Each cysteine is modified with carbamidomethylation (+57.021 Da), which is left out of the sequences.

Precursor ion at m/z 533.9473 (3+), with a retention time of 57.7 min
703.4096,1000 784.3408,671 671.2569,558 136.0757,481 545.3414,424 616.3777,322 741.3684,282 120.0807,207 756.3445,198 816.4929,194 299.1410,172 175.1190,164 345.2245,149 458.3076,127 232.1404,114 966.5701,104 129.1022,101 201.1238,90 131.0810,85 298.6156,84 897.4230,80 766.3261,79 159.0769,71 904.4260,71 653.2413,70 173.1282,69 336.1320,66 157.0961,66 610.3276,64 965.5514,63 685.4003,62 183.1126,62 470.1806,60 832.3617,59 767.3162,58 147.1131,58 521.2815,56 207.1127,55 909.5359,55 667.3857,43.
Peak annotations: {"175.1190": "y1 +R", "232.1404": "y2 +G", "345.2245": "y3 +L", "458.3076": "y4 +L", "545.3414": "y5 +S", "616.3777": "y6 +A", "703.4096": "y7 +S", "816.4929": "y8 +I", "470.1806": "b4", "671.2569": "b7 +SGG", "336.1320": "b7 2+", "784.3408": "b8 +L", "897.4230": "b9 +I", "685.4003": "y7-H2O", "298.6156": "b6-H2O 2+", "653.2413": "b7-H2O", "766.3261": "b8-H2O", "767.3162": "b8-NH3", "756.3445": "a8", "131.0810": "int(SA-CO)", "159.0769": "int(SA)", "173.1282": "int(IS-CO)", "183.1126": "int(IS-H2O)", "201.1238": "int(IS)"}
Sequence: HSNMSGGLISASLLGR
Confidence: 99%
Not ruled out: none found
Error: +0.1 ppm
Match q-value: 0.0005
Protein's organism: Dicentrarchus labrax
Neutral mass: 1598.820 Da
Order not fixed by the main ion series: H1-M4, S5-G7

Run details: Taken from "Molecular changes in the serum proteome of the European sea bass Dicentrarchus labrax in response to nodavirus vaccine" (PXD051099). Biological source: Dicentrarchus labrax. Sample details: material: blood serum. The digestion used trypsin. Which instrument? Orbitrap Exploris 480.